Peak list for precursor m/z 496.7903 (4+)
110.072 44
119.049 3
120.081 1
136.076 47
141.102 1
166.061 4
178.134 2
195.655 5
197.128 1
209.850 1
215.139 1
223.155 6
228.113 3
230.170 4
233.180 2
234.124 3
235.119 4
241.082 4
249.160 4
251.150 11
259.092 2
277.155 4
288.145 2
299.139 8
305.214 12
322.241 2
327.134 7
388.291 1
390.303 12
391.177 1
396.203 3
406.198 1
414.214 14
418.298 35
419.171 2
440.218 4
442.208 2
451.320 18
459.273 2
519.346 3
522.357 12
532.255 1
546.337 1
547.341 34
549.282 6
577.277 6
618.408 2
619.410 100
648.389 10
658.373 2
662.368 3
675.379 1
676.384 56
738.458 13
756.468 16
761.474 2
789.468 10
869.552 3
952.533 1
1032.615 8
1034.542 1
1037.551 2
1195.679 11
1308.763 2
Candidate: (tmtpro)-IEELYYLHPAK(tmtpro)
Estimated probability: 99%
PTMs: a TMTpro tag on the N-terminus and a TMTpro tag on K11
Chemical formula: C82[13C]14H148N16[15N]4O24
Error: -0.3 ppm
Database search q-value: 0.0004
Protein: NADH dehydrogenase [ubiquinone] 1 alpha subcomplex subunit 13 (NDUFA13, A0A9F2QZF5)
Residues: 123-133
Organism: Python bivittatus
Assignments: 110.07 -> Imm-H; 136.08 -> Imm-Y; 223.16 -> int. LH-CO; 235.12 -> int. HP; 241.08 -> int. EE-H2O; 249.16 -> int. LY-CO; 251.15 -> int. LH; 259.09 -> int. EE; 277.16 -> int. LY; 299.14 -> int. YY-CO; 305.21 -> cleaved tag; 327.13 -> int. YY; 390.30 -> a1; 406.20 -> int. ELY; 414.21 -> int. YLH; 418.30 -> b1; 440.22 -> int. LYY; 451.32 -> y1; 519.35 -> a2; 522.36 -> y2; 547.34 -> b2; 577.28 -> int. YYLH; 619.41 -> y3; 648.39 -> a3; 658.37 -> b3-H2O; 676.38 -> b3; 738.46 -> y4-H2O; 756.47 -> y4; 761.47 -> a4; 789.47 -> b4; 869.55 -> y5; 952.53 -> b5; 1032.62 -> y6; 1195.68 -> y7; 1308.76 -> y8

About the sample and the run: Organism: Python bivittatus. Proteolysis was carried out with trypsin. The experiment used Q Exactive HF-X as its mass spectrometer. Fragment peaks have been charge-reduced to 1+ wherever their charge could be determined.